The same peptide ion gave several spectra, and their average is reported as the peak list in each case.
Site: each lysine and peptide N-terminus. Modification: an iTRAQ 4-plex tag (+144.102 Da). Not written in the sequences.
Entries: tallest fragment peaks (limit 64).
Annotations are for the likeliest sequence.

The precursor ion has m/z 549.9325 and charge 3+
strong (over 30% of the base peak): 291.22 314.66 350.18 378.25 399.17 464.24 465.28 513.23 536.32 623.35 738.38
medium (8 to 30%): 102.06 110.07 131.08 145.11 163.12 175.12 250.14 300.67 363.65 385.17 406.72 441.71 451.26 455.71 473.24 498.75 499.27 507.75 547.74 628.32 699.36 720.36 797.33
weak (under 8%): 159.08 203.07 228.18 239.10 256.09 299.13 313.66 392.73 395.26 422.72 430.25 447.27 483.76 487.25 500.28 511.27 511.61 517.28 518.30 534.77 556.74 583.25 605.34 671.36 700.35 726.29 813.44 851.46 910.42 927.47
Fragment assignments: 291.22 [y1+ +K]; 378.25 [y2+ +S]; 465.28 [y3+ +S]; 536.32 [y4+ +A]; 623.35 [y5+ +S]; 738.38 [y6+ +D]; 851.46 [y7+ +L]; 430.25 [b2+ +RE]; 299.13 [b3++ +S(ph)]; 726.29 [b4+ +E]; 363.65 [b4++]; 797.33 [b5+ +A]; 399.17 [b5++]; 910.42 [b6+ +L]; 455.71 [b6++]; 513.23 [b7++ +D]; 556.74 [b8++ +S]; 447.27 [y3-H2O+]; 518.30 [y4-H2O+]; 605.34 [y5-H2O+]; 720.36 [y6-H2O+]; 250.14 [b3-H3PO4++]; 628.32 [b4-H3PO4+]; 314.66 [b4-H3PO4++]; 699.36 [b5-H3PO4+]; 350.18 [b5-H3PO4++]; 406.72 [b6-H3PO4++]; 927.47 [b7-H3PO4+]; 464.24 [b7-H3PO4++]; 507.75 [b8-H3PO4++]; 547.74 [b8-H2O++]; 583.25 [b9-H2O++]; 131.08 [internal-SA-CO]; 159.08 [internal-SA]; 203.07 [internal-DS]; 102.06 [Imm-E]; 145.11 [intact tag]; 700.35 [b5-H3PO4+ isotope]
Proposed sequence: RES(ph)EALDSASSK
Confidence in the match: very strong
Modified residues: phosphorylation on S3
Calculated monoisotopic mass: 1646.7756 Da
From protein: Ataxin-1-like (Atxn1l, P0C7T6)
Residues: 280-291
Organism: Mus musculus
Residues whose order the peaks leave open: R1-E2

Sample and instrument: The sample material stems from Mus musculus. The fragments were produced by HCD.